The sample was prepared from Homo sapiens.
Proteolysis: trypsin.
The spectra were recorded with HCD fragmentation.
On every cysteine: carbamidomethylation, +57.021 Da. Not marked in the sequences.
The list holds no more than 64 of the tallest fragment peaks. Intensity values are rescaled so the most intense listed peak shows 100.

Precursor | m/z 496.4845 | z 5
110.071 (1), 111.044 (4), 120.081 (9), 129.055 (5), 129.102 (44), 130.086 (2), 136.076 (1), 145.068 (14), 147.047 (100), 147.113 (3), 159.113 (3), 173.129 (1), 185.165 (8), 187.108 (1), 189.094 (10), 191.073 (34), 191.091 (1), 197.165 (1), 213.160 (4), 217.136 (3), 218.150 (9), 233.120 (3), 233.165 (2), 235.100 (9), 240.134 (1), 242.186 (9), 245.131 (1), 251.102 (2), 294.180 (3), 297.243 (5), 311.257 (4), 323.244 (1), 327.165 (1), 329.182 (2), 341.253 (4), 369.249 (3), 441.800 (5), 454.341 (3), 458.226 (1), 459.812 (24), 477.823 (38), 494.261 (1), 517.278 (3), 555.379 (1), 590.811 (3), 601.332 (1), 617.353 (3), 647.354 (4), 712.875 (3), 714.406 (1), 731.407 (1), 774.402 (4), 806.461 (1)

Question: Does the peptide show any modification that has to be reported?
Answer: No reportable modification.

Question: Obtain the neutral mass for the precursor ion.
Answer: A neutral mass of 2477.386 Da follows from (m/z − 1.00728) × 5.

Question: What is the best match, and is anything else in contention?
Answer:
1. LKVLTNKASVMLFMKGNKQEAK - 99%

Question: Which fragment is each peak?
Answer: [(120.08, "immonium F"), (129.10, "y1-H2O"), (130.09, "y1-NH3"), (147.11, "y1"), (218.15, "y2"), (242.19, "b2"), (323.24, "b3-H2O"), (329.18, "y3-H2O"), (341.25, "b3"), (454.34, "b4"), (458.23, "y4-NH3"), (517.28, "y9++"), (590.81, "y10++"), (647.35, "y11++"), (712.88, "y12++"), (774.40, "y7")]

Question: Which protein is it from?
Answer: Glutaredoxin-3 (GLRX3, O76003), residues 239 to 260.

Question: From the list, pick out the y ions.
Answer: y1, y2, y7, y9, y10, y11 and y12.

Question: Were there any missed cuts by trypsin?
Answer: 4, C-terminal to K2, K7, K15 and K18.

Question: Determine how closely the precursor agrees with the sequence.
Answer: Compared with the calculated m/z (496.4845), the error amounts to 0.0 ppm.